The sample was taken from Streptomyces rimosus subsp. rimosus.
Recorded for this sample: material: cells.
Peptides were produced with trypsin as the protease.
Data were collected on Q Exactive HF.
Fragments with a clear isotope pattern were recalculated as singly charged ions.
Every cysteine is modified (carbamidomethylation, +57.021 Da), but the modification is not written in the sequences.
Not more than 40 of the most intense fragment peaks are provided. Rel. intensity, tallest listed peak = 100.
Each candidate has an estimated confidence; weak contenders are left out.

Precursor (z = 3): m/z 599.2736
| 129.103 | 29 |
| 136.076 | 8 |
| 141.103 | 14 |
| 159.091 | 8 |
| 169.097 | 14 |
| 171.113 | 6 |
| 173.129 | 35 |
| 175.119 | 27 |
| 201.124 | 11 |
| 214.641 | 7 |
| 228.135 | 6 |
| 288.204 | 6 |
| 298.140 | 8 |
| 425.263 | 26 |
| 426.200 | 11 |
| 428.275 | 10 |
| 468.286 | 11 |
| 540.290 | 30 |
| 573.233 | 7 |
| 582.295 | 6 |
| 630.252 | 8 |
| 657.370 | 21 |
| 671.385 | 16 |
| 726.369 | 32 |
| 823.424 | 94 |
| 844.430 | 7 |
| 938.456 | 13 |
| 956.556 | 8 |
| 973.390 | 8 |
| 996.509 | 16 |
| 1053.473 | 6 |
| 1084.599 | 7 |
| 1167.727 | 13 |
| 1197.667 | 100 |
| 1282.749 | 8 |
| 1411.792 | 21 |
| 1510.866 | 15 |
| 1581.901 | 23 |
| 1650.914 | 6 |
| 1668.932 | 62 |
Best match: PAEQM[Oxidation]GLDDPWDHLR (0.99)
Molecular formula: C77H114N22O26S
Calculated mass: 1794.7995 Da
Precursor error: -0.3 ppm
Matched intensity: 42%
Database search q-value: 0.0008
Protein: Decarbamoylnovobiocin carbamoyltransferase (novN, A0ABY3YVV6)
Precursor neutral mass: 1794.799 Da
Order not fixed by the main ion series: P1-A2
Annotated peaks:
141.103: a(2)
159.091: imm W
169.097: b(2)
171.113: internal GL
175.119: y(1)
288.204: y(2)
298.140: b(3)
425.263: y(3)
426.200: b(4)
540.290: y(4)
573.233: b(5)
630.252: b(6)
726.369: y(5)
823.424: y(6)
938.456: y(7)
973.390: b(9)
1053.473: y(8)